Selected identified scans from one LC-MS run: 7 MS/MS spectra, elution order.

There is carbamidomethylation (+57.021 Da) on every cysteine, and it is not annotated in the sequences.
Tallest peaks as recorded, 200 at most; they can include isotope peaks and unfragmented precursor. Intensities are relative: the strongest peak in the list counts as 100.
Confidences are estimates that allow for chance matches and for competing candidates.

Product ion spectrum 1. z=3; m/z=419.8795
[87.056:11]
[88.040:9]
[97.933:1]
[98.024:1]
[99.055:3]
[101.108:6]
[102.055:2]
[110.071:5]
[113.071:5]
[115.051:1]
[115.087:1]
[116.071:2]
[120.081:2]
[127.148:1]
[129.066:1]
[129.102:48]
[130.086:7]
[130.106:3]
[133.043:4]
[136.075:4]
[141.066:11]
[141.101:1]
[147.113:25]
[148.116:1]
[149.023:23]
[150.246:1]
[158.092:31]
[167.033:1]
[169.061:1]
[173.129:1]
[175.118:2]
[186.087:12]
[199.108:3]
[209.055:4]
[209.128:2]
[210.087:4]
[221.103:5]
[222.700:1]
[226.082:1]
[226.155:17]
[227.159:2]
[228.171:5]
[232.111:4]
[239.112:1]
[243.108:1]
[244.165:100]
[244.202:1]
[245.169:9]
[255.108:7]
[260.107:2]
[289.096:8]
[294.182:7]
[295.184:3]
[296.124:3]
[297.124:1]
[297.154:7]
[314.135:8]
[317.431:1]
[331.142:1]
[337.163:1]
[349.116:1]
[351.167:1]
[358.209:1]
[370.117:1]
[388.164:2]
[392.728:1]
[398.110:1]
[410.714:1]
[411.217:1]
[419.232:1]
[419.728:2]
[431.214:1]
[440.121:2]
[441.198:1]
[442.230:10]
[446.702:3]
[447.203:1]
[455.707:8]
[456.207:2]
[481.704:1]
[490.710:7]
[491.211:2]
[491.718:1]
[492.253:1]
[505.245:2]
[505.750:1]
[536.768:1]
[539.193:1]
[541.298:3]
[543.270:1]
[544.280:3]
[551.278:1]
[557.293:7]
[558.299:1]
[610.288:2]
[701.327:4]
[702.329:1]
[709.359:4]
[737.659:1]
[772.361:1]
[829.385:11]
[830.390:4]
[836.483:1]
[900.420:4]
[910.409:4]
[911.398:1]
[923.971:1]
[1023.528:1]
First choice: NAGACVKPTDPK (prob. 0.90)
Peak identities: y1 (147.113), y2 (244.165), y5 (557.293), y7^2 (392.728), b2 (186.087), b3 (243.108), y1-H2O (129.102), y1-NH3 (130.086), y2-H2O (226.155), y4-H2O (442.230), b2-NH3 (169.061), b3-NH3 (226.082), a1 (87.056), a2 (158.092), internal AG (129.066), internal PT (199.108), internal VK (228.171), internal CV-CO (232.111), internal CV (260.107), internal GAC (289.096), internal PTD-H2O (296.124), internal PTD (314.135), internal ACV (331.142), internal GACV (388.164), D immonium (88.040), K immonium (101.108), C(cam) immonium (133.043), y1-H2O isotope (130.106), y1 isotope (148.116), y2-H2O isotope (227.159), y2 isotope (245.169), internal PTD-H2O isotope (297.124), y5 isotope (558.299)

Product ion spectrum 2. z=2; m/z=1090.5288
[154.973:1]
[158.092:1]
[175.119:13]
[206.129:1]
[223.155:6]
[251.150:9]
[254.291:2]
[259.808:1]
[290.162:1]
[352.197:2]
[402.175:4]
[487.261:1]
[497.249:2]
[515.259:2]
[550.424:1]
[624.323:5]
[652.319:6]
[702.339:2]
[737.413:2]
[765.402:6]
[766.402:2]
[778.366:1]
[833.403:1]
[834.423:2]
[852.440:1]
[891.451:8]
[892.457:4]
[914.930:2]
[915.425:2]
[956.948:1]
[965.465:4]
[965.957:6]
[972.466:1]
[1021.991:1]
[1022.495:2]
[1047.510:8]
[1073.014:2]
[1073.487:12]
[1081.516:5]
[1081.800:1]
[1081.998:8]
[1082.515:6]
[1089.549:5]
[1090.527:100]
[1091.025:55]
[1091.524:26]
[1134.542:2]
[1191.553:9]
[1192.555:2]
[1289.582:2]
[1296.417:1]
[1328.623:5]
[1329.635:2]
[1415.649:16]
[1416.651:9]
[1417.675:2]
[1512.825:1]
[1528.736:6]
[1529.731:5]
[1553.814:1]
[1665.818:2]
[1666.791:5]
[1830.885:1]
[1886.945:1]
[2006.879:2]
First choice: HLTYHISHGQDLSSSVQDR (prob. 0.99)
Peak identities: y1 (175.119), y7 (778.366), y8 (891.451), y10 (1134.542), y11 (1191.553), y12 (1328.623), y13 (1415.649), y14 (1528.736), y15 (1665.818), y15^2 (833.403), y16^2 (914.930), y17^2 (965.465), y18^2 (1021.991), b2 (251.150), b3 (352.197), b4 (515.259), b5 (652.319), b6 (765.402), b7 (852.440), b11 (1289.582), y1-NH3 (158.092), y17-NH3^2 (956.948), b4-H2O (497.249), b7-H2O (834.423), a2 (223.155), a5 (624.323), a6 (737.413), precursor-H2O^2 (1081.516), precursor-NH3^2 (1081.998), precursor^2 (1090.527), internal TYH (402.175), b6 isotope (766.402), y8 isotope (892.457), y16^2 isotope (915.425), y18^2 isotope (1022.495), precursor^2 isotope (1091.025), precursor^2 2nd isotope (1091.524), y11 isotope (1192.555), y12 isotope (1329.635), y13 isotope (1416.651), y14 isotope (1529.731)

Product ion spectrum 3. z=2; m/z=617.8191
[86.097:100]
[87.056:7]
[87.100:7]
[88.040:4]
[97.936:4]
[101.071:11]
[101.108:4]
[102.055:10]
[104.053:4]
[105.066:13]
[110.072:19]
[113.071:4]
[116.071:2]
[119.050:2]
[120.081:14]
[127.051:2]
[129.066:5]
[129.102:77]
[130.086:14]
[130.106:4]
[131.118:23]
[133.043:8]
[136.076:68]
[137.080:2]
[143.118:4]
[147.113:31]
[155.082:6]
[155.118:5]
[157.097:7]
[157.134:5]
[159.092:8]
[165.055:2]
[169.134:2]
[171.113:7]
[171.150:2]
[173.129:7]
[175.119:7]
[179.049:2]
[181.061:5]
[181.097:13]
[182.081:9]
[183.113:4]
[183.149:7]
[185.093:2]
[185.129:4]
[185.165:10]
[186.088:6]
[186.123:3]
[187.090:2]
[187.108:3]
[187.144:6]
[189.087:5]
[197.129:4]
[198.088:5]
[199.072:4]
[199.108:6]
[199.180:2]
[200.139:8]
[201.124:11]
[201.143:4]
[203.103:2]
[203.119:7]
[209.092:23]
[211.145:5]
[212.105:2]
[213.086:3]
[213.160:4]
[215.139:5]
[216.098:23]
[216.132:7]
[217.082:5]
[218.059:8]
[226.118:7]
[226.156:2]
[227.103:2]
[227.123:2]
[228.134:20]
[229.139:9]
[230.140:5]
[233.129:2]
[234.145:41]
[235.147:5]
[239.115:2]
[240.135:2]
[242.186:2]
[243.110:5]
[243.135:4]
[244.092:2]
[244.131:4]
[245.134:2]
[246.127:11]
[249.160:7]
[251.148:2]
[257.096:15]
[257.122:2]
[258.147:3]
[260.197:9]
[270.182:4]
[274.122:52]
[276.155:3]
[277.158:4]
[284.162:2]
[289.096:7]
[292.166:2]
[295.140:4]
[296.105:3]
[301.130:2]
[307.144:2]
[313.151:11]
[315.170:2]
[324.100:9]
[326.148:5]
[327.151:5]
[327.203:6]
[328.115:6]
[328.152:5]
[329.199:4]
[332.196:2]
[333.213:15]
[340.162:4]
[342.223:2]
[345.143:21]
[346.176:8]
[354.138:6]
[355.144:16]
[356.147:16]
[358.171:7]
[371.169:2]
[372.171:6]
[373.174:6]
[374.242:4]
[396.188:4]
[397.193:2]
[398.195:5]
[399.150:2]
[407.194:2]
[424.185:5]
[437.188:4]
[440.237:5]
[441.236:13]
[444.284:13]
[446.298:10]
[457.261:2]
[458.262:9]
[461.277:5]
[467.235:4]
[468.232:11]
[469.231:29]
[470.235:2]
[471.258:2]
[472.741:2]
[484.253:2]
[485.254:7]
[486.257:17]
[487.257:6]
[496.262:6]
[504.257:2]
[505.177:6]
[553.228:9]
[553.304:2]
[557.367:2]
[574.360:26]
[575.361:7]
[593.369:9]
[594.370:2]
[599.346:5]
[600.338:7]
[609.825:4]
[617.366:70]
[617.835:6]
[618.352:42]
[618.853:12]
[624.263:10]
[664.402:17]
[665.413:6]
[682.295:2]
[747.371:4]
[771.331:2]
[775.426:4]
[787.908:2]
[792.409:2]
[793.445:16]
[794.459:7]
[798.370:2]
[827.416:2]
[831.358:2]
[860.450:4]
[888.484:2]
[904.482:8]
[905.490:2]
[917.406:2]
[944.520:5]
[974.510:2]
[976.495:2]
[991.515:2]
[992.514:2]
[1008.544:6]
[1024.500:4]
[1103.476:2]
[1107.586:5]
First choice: EPSQEAFLVSK (prob. 0.99)
Peak identities: y1 (147.113), y2 (234.145), y3 (333.213), y4 (446.298), y5 (593.369), y6 (664.402), y7 (793.445), y9 (1008.544), y10^2 (553.304), b2 (227.103), y1-H2O (129.102), y1-NH3 (130.086), y2-H2O (216.132), y8-NH3 (904.482), y9-NH3 (991.515), y9-NH3^2 (496.262), b2-H2O (209.092), b4-H2O (424.185), b5-H2O (553.228), b6-H2O (624.263), b7-H2O (771.331), a1 (102.055), a2 (199.108), internal PSQ-H2O (295.140), internal PSQ (313.151), internal AFL (332.196), internal SQE (345.143), L/I immonium (86.097), Q immonium (101.071), K immonium (101.108), F immonium (120.081), L/I immonium isotope (87.100), y1-H2O isotope (130.106), y2 isotope (235.147), y5 isotope (594.370), y8-NH3 isotope (905.490)

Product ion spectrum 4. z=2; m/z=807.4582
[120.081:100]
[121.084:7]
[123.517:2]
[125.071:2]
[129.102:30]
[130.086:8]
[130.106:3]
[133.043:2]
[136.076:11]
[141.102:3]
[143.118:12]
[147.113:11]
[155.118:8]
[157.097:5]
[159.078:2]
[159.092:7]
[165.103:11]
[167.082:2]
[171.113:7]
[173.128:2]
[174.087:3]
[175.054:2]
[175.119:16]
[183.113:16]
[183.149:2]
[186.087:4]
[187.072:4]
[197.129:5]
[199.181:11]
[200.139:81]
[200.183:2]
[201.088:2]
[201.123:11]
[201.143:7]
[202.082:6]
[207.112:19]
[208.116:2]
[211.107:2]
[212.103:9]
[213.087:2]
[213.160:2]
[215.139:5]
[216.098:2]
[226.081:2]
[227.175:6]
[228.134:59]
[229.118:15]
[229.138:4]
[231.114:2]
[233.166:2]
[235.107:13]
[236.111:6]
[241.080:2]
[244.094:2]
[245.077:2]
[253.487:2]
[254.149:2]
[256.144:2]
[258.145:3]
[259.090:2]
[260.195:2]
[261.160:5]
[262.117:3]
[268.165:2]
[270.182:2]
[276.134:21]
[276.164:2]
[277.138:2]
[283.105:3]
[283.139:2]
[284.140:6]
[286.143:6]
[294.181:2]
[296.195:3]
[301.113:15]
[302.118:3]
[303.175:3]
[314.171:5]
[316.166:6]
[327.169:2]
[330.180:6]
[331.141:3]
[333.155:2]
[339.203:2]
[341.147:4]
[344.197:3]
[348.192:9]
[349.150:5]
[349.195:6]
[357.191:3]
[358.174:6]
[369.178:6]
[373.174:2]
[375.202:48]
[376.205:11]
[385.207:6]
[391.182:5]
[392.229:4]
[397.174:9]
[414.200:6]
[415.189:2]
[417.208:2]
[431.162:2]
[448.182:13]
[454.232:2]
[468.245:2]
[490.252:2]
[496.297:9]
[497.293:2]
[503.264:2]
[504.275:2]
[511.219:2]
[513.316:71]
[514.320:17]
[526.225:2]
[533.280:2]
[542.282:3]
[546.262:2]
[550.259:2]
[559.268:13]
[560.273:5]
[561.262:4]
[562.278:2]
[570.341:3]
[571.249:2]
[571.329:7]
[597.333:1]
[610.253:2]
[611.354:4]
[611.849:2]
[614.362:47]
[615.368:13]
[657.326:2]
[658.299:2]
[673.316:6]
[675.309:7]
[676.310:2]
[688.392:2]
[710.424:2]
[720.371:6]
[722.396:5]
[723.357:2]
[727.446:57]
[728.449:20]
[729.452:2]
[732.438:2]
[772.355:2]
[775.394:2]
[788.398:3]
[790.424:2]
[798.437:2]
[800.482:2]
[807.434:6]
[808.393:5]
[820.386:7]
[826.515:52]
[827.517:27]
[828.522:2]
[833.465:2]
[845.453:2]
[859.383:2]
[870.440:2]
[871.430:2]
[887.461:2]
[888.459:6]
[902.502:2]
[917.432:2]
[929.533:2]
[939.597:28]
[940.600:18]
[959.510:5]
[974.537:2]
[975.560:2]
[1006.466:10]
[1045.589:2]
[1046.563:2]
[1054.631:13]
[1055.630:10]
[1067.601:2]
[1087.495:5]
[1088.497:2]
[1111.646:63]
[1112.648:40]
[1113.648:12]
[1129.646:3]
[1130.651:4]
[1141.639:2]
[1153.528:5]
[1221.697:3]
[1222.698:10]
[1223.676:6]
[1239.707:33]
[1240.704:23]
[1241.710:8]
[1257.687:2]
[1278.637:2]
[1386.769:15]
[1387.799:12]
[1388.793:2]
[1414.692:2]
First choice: NLFQGDIVLTPLQR (prob. 0.99)
Peak identities: y1 (175.119), y2 (303.175), y4 (513.316), y5 (614.362), y6 (727.446), y7 (826.515), y8 (939.597), y9 (1054.631), y10 (1111.646), y11 (1239.707), y12 (1386.769), b2 (228.134), b3 (375.202), b4 (503.264), b6 (675.309), b7 (788.398), b8 (887.461), y5-NH3 (597.333), y6-NH3 (710.424), y11-H2O (1221.697), y11-H2O^2 (611.354), b2-NH3 (211.107), b3-H2O (357.191), b3-NH3 (358.174), b8-NH3 (870.440), a2 (200.139), internal QG (186.087), internal LT-H2O (197.129), internal DI-CO (201.123), internal IV (213.160), internal LT (215.139), internal DI (229.118), internal LF-CO (233.166), internal LF (261.160), internal FQ (276.134), internal QGD (301.113), internal FQG (333.155), internal PLQ (339.203), internal GDIV (385.207), internal QGDI (414.200), internal FQGD (448.182), F immonium (120.081), F immonium isotope (121.084), b2 isotope (229.138), internal FQ isotope (277.138), internal QGD isotope (302.118), b3 isotope (376.205), y4 isotope (514.320), y5 isotope (615.368), b6 isotope (676.310), y6 isotope (728.449), y6 2nd isotope (729.452), y7 isotope (827.517), y7 2nd isotope (828.522), y8 isotope (940.600), y9 isotope (1055.630), y10 isotope (1112.648), y10 2nd isotope (1113.648), y11 isotope (1240.704), y11 2nd isotope (1241.710)
Probable co-eluting peptide: NSFNFWFNPAEDK, 2+, precursor 808.36. Ions: y1 (147.113), b2 (202.082), b3 (349.150), y3 (391.182), y5 (559.268), y6 (673.316), y7 (820.386), y8 (1006.466), y9 (1153.528)

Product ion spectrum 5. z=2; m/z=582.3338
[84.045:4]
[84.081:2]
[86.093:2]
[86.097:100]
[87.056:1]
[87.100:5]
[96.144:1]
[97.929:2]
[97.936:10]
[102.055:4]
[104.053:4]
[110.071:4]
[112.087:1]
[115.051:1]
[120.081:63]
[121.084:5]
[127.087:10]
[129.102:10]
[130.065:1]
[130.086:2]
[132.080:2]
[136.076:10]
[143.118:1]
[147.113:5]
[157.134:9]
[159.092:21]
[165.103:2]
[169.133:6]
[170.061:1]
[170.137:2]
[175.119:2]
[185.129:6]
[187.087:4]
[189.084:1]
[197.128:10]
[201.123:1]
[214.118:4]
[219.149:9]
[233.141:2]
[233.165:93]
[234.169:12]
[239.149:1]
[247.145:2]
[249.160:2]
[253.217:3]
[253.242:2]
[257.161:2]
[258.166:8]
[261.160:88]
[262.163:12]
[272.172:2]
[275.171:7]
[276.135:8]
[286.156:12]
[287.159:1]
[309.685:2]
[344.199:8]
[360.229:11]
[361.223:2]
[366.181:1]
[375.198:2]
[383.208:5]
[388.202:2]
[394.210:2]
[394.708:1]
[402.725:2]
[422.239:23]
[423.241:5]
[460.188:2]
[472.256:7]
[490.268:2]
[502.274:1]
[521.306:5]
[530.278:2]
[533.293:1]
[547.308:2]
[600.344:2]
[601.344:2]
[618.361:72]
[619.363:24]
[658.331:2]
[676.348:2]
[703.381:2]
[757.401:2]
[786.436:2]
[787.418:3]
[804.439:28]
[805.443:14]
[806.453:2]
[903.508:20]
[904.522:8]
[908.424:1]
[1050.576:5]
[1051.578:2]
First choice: IFVWPVFQK (prob. 0.99)
Peak identities: y1 (147.113), y2 (275.171), y3 (422.239), y4 (521.306), y5 (618.361), y5^2 (309.685), y6 (804.439), y6^2 (402.725), y7 (903.508), y8 (1050.576), b2 (261.160), b3 (360.229), y1-H2O (129.102), y1-NH3 (130.086), y2-H2O (257.161), y6-NH3 (787.418), y6-NH3^2 (394.210), a2 (233.165), internal PV-CO (169.133), internal PV (197.128), internal FV-CO (219.149), internal FV (247.145), internal FQ (276.135), internal VW (286.156), internal PVF (344.199), internal VWP (383.208), internal PVFQ (472.256), internal FVWP (530.278), Q-NH3 immonium (84.045), K-NH3 immonium (84.081), L/I immonium (86.097), F immonium (120.081), W immonium (159.092), L/I immonium isotope (87.100), F immonium isotope (121.084), internal PV-CO isotope (170.137), a2 isotope (234.169), b2 isotope (262.163), internal VW isotope (287.159), y6-NH3^2 isotope (394.708), y3 isotope (423.241), y5 isotope (619.363), y6 isotope (805.443), y6 2nd isotope (806.453), y8 isotope (1051.578)

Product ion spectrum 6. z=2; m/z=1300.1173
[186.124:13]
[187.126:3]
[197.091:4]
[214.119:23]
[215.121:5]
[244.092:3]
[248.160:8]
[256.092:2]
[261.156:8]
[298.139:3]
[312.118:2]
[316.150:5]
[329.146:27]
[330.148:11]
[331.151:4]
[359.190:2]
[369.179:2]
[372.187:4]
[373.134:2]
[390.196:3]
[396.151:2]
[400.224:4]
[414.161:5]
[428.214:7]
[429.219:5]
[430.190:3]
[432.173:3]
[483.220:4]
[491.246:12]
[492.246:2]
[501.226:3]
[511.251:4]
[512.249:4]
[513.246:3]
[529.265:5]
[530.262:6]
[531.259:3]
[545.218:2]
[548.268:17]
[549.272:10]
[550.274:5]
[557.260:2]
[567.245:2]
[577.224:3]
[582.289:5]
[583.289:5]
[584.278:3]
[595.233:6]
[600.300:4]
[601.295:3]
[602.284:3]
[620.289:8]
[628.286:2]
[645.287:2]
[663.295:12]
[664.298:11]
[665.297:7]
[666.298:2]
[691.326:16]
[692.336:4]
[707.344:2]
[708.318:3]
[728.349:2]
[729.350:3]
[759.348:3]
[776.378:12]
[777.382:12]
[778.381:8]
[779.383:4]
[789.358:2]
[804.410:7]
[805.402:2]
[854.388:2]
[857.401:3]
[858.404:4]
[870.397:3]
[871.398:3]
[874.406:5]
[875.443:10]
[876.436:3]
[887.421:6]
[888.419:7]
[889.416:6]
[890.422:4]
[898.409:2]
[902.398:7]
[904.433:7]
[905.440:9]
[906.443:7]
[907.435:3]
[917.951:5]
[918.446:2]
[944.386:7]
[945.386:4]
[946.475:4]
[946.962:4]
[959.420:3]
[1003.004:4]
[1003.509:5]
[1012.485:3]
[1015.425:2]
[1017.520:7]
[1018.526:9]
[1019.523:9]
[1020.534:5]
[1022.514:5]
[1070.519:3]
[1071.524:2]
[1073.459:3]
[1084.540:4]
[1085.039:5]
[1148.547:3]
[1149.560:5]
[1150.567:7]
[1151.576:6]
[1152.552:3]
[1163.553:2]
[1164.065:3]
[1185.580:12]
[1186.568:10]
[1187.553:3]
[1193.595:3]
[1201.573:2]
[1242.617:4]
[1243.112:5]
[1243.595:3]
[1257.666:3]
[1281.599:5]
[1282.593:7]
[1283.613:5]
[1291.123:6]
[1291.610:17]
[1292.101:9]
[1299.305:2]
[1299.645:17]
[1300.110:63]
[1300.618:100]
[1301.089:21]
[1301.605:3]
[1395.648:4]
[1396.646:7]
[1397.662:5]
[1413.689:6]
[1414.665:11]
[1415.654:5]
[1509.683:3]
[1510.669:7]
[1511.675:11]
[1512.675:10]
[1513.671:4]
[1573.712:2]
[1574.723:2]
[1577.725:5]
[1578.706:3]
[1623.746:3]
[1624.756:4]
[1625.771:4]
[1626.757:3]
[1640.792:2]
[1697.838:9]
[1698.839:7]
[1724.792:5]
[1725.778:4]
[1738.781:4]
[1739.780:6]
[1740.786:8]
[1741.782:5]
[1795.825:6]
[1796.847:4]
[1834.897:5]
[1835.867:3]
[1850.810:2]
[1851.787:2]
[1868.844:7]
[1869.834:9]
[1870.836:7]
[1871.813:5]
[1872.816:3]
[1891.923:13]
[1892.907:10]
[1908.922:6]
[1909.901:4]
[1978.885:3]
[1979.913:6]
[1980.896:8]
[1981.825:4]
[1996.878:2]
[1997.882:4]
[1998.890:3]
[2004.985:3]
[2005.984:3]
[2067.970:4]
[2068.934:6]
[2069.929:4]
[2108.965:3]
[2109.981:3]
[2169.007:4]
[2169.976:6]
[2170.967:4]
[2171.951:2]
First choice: DSASAYIGHGNLLDYFALAENETK (prob. 0.99)
Peak identities: y2 (248.160), y4 (491.246), y5 (620.289), y6 (691.326), y7 (804.410), y8 (875.443), y9 (1022.514), y10 (1185.580), y12 (1413.689), y12^2 (707.344), y15 (1697.838), y16 (1834.897), y16^2 (917.951), y17 (1891.923), y18 (2004.985), y18^2 (1003.004), y19^2 (1084.540), y23^2 (1242.617), b5 (432.173), b6 (595.233), b7 (708.318), b9 (902.398), b10 (959.420), b11 (1073.459), b14 (1414.665), b15 (1577.725), b15^2 (789.358), b16 (1724.792), b17 (1795.825), b17^2 (898.409), b18 (1908.922), y3-H2O (359.190), y5-H2O (602.284), b3-H2O (256.092), b5-H2O (414.161), b6-H2O (577.224), b13-NH3 (1282.593), b14-H2O (1396.646), b16-NH3^2 (854.388), a6 (567.245), a9 (874.406), precursor-H2O^2 (1291.123), precursor-NH3^2 (1291.610), internal ENE (373.134), internal LAEN (428.214), y4 isotope (492.246), y6 isotope (692.336), y16^2 isotope (918.446), y18^2 isotope (1003.509), y19^2 isotope (1085.039), y23^2 isotope (1243.112), precursor-NH3^2 isotope (1292.101), y15 isotope (1698.839), y18 isotope (2005.984)

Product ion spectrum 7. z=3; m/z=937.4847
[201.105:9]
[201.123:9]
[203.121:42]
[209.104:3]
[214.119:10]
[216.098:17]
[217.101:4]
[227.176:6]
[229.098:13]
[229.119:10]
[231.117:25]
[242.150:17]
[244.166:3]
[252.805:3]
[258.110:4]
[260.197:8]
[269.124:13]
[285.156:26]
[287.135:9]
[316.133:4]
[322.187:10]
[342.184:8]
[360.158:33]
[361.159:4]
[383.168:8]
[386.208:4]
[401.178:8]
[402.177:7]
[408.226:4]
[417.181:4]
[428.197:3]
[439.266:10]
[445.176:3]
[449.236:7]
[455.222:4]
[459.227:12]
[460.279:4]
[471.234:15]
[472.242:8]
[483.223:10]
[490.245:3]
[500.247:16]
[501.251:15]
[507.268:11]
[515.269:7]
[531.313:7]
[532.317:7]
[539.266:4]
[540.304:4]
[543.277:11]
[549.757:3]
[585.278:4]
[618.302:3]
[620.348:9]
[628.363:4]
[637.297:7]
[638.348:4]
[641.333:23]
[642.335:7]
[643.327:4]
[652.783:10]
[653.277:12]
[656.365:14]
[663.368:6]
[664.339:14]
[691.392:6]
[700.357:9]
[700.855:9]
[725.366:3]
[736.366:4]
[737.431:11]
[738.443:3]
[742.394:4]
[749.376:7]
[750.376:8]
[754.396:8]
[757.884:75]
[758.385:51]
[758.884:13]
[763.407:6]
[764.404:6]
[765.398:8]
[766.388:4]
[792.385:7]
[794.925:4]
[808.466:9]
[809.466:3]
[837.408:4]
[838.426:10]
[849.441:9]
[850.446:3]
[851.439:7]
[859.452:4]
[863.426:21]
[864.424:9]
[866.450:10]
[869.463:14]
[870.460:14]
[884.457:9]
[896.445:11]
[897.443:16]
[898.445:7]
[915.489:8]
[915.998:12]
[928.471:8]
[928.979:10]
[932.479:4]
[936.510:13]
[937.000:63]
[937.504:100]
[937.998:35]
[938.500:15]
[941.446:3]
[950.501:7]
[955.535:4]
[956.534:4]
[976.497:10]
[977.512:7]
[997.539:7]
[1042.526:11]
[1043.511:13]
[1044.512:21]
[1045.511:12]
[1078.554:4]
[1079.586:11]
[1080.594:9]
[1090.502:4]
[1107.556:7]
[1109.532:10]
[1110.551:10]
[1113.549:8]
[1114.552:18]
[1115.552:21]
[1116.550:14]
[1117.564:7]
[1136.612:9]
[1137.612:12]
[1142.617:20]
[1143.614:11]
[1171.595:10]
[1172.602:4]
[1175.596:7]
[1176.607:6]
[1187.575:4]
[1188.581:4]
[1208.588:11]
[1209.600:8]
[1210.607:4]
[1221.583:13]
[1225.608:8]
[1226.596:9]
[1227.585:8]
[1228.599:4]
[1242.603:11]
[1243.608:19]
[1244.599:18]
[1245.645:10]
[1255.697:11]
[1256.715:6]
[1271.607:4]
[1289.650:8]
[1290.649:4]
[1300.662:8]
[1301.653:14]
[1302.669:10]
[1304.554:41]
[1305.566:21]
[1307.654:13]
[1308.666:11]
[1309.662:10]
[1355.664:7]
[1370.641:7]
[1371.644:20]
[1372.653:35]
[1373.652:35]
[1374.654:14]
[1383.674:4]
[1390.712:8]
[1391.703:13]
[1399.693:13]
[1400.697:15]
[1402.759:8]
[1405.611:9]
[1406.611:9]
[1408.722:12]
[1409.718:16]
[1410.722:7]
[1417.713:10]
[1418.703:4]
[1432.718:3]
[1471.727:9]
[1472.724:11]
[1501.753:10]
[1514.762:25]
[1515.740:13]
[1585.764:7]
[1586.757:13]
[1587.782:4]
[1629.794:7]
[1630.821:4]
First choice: IQETALPMLLADPPVNMIAQSQSGTGK (prob. 0.90)
Peak identities: y5 (449.236), y7 (664.339), y8 (792.385), y9 (863.426), y10 (976.497), y11 (1107.556), y12 (1221.583), y14 (1417.713), y15 (1514.762), y15^2 (757.884), y16 (1629.794), b2 (242.150), b5 (543.277), b6 (656.365), b8 (884.457), b9 (997.539), y11-NH3 (1090.502), y14-H2O (1399.693), y14-NH3 (1400.697), y14-H2O^2 (700.357), y14-NH3^2 (700.855), y15-NH3^2 (749.376), b4-NH3 (455.222), b6-H2O (638.348), b8-H2O (866.450), a6 (628.363), internal GTG (216.098), internal AQS-H2O (269.124), internal AQS (287.135), internal LPM (342.184), internal PPVN (408.226), internal PPVNM (539.266), internal PMLLAD (641.333), internal GTG isotope (217.101), internal PMLLAD isotope (642.335), y15^2 isotope (758.385), y15^2 2nd isotope (758.884), y9 isotope (864.424)

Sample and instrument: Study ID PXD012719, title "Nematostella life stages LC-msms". The material is from Nematostella vectensis. Proteolytic enzyme: trypsin. How were the spectra acquired? On Q Exactive, using HCD.